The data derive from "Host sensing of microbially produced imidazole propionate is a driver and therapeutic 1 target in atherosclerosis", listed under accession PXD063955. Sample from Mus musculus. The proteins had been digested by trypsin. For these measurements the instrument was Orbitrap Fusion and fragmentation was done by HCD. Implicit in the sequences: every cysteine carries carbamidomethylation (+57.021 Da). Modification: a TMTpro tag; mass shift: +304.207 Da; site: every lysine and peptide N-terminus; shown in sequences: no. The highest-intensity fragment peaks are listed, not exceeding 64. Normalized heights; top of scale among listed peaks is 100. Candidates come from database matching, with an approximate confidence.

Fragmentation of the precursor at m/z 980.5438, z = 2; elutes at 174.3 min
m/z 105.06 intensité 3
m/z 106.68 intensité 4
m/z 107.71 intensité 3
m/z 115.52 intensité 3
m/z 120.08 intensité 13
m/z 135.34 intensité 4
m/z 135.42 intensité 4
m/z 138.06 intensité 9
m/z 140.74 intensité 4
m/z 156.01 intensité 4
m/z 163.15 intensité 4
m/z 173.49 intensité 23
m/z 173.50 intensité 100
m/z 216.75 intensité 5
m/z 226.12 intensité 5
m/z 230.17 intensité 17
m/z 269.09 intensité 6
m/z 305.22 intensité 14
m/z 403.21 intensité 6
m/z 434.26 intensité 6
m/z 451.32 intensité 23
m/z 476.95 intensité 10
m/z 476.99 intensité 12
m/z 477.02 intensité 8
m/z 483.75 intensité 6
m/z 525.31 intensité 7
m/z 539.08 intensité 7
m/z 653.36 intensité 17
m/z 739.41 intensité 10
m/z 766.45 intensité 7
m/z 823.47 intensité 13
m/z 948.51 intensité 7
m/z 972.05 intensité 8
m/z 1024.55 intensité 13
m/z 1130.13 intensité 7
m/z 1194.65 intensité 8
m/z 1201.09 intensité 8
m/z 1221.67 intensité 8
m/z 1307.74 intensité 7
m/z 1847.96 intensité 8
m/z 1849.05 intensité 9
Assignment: YGQLGLGIDCQK
Conf.: 99%
PTMs: only the fixed ones
Formula: C74[13C]14H144N18[15N]4O25S
Mass error: -0.7 ppm
Bond coverage: 7 of 11
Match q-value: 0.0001
Species: Mus musculus
Observed mass: 1959.073 Da
Annotated peaks:
m/z 105.06 intensité 3 "unassigned"
m/z 106.68 intensité 4 "unassigned"
m/z 107.71 intensité 3 "unassigned"
m/z 115.52 intensité 3 "unassigned"
m/z 120.08 intensité 13 "unassigned"
m/z 135.34 intensité 4 "unassigned"
m/z 135.42 intensité 4 "unassigned"
m/z 138.06 intensité 9 "unassigned"
m/z 140.74 intensité 4 "unassigned"
m/z 156.01 intensité 4 "unassigned"
m/z 163.15 intensité 4 "unassigned"
m/z 173.49 intensité 23 "unassigned"
m/z 173.50 intensité 100 "unassigned"
m/z 216.75 intensité 5 "unassigned"
m/z 226.12 intensité 5 "unassigned"
m/z 230.17 intensité 17 "unassigned"
m/z 269.09 intensité 6 "unassigned"
m/z 305.22 intensité 14 "cleaved tag"
m/z 403.21 intensité 6 "unassigned"
m/z 434.26 intensité 6 "unassigned"
m/z 451.32 intensité 23 "y(1)"
m/z 476.95 intensité 10 "unassigned"
m/z 476.99 intensité 12 "unassigned"
m/z 477.02 intensité 8 "unassigned"
m/z 483.75 intensité 6 "unassigned"
m/z 525.31 intensité 7 "b(2)"
m/z 539.08 intensité 7 "unassigned"
m/z 653.36 intensité 17 "b(3)"
m/z 739.41 intensité 10 "y(3)"
m/z 766.45 intensité 7 "b(4)"
m/z 823.47 intensité 13 "b(5)"
m/z 948.51 intensité 7 "unassigned"
m/z 972.05 intensité 8 "prec-NH3^2"
m/z 1024.55 intensité 13 "y(6)"
m/z 1130.13 intensité 7 "unassigned"
m/z 1194.65 intensité 8 "y(8)"
m/z 1201.09 intensité 8 "unassigned"
m/z 1221.67 intensité 8 "b(9)"
m/z 1307.74 intensité 7 "y(9)"
m/z 1847.96 intensité 8 "unassigned"
m/z 1849.05 intensité 9 "unassigned"